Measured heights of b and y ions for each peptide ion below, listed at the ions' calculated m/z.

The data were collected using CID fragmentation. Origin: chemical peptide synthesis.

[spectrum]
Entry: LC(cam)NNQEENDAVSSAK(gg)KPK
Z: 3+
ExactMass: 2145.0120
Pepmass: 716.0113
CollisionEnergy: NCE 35
# peak_mz;I(rel);annotation
244.17;1;y2
274.12;6;b2
372.26;2;y3
386.74;1;y6^2
430.25;4;y7^2
479.79;1;y8^2
502.21;2;b4
515.31;2;y9^2
572.82;1;y10^2
614.40;3;y4
630.27;9;b5
685.44;4;y5
694.36;12;y12^2
759.31;13;b6
772.47;3;y6
822.91;9;y14^2
859.50;8;y7
879.93;8;y15^2
936.96;100;y16^2
958.57;2;y8
1016.97;6;y17^2
1029.61;1;y9

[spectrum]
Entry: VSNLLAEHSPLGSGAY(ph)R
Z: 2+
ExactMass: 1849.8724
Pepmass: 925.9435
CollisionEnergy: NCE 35
# peak_mz;I(rel);annotation
301.15;2;b3
414.23;7;b4
418.15;5;y2
450.70;1;y8^2
489.19;3;y3
494.22;2;y9^2
527.32;6;b5
546.21;18;y4
562.75;5;y10^2
581.32;8;b11^2
598.36;7;b6
609.83;4;b12^2
627.27;2;y11^2
633.24;17;y5
653.34;4;b13^2
662.79;12;y12^2
681.85;5;b14^2
690.26;42;y6
719.33;10;y13^2
727.40;13;b7
775.87;11;y14^2
803.34;23;y7
832.89;20;y15^2
838.89;5;b16^2
864.46;53;b8
876.41;7;y16^2
900.40;100;y8
951.49;59;b9
987.43;64;y9
1048.54;5;b10
1124.49;55;y10
1161.63;25;b11
1218.65;15;b12
1253.53;17;y11
1305.68;8;b13
1324.57;43;y12
1362.70;2;b14
1433.74;6;b15
1437.65;11;y13
1550.74;1;y14
1676.77;4;b16

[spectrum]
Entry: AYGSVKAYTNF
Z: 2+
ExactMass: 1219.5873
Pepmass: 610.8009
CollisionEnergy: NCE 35
# peak_mz;I(rel);annotation
235.11;26;b2
280.13;22;y2
292.13;7;b3
372.19;3;y6^2
379.16;17;b4
381.18;33;y3
465.24;2;y8^2
471.24;6;b9^2
478.23;51;b5
493.75;6;y9^2
528.26;56;b10^2
544.24;24;y4
575.28;12;y10^2
615.28;1;y5
677.36;24;b7
743.37;64;y6
840.43;80;b8
842.44;30;y7
929.47;14;y8
941.47;71;b9
986.49;100;y9
1055.52;50;b10

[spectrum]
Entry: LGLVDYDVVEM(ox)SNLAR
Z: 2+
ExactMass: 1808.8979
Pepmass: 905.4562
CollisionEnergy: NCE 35
# peak_mz;I(rel);annotation
284.20;5;b3
359.24;6;y3
383.27;7;b4
473.28;15;y4
498.29;12;b5
560.32;31;y5
575.28;2;y10^2
656.81;2;y11^2
661.36;12;b6
707.35;39;y6
763.86;13;y13^2
776.38;29;b7
820.40;7;y14^2
836.39;100;y7
848.91;6;y15^2
875.45;40;b8
935.46;93;y8
974.52;31;b9
1034.53;44;y9
1103.56;16;b10
1149.56;67;y10
1250.60;13;b11
1312.62;48;y11
1337.63;6;b12
1427.65;64;y12
1451.67;6;b13
1526.72;6;y13
1564.76;13;b14
1635.79;9;b15

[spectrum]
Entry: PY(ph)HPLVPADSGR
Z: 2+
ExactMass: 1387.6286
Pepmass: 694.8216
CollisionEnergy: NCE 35
# peak_mz;I(rel);annotation
319.17;15;y3
341.09;4;b2
394.18;1;b6^2
434.20;2;y4
456.25;2;y9^2
478.15;28;b3
524.78;9;y10^2
579.26;1;b10^2
602.29;100;y6
646.30;6;y11^2
688.29;6;b5
701.36;8;y7
787.35;56;b6
814.44;4;y8
911.49;58;y9
955.44;1;b8
1048.55;7;y10
1070.47;17;b9

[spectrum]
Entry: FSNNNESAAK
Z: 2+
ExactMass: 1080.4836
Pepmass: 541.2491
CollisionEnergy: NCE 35
# peak_mz;I(rel);annotation
218.15;12;y2
235.11;28;b2
289.19;12;y3
349.15;4;b3
376.22;28;y4
424.20;33;y8^2
463.19;21;b4
505.26;25;y5
577.24;10;b5
619.30;25;y6
706.28;7;b6
733.35;36;y7
793.31;3;b7
847.39;100;y8
864.35;4;b8
934.42;36;y9
935.39;31;b9

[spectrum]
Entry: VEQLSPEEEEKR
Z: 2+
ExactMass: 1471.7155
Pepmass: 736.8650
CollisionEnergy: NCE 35
# peak_mz;I(rel);annotation
229.12;3;b2
303.21;8;y2
357.18;17;b3
432.26;3;y3
458.72;4;y7^2
470.26;7;b4
502.24;4;y8^2
557.29;8;b5
558.78;5;y9^2
561.30;4;y4
622.81;21;y10^2
687.33;7;y11^2
690.34;8;y5
783.39;1;b7
819.38;3;y6
912.43;2;b8
916.44;100;y7
1003.47;66;y8
1041.47;1;b9
1116.55;20;y9
1170.52;5;b10
1244.61;4;y10
1298.61;1;b11

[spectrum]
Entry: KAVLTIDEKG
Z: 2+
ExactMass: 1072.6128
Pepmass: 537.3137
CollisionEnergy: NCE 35
# peak_mz;I(rel);annotation
200.14;3;b2
204.13;6;y2
281.15;9;y5^2
299.21;25;b3
313.72;2;b6^2
333.18;38;y3
412.29;20;b4
435.75;2;b8^2
437.75;1;y8^2
448.20;10;y4
473.27;2;y9^2
499.80;24;b9^2
513.34;9;b5
561.29;8;y5
626.42;15;b6
662.34;26;y6
741.45;100;b7
775.42;23;y7
870.49;35;b8
874.49;25;y8
945.53;40;y9

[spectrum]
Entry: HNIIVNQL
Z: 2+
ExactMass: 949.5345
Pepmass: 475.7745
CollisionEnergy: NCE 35
# peak_mz;I(rel);annotation
252.11;5;b2
260.16;12;y2
289.18;5;b5^2
346.20;13;b6^2
365.19;15;b3
374.20;41;y3
410.23;100;b7^2
577.35;74;b5
586.36;4;y5
691.39;20;b6
819.45;26;b7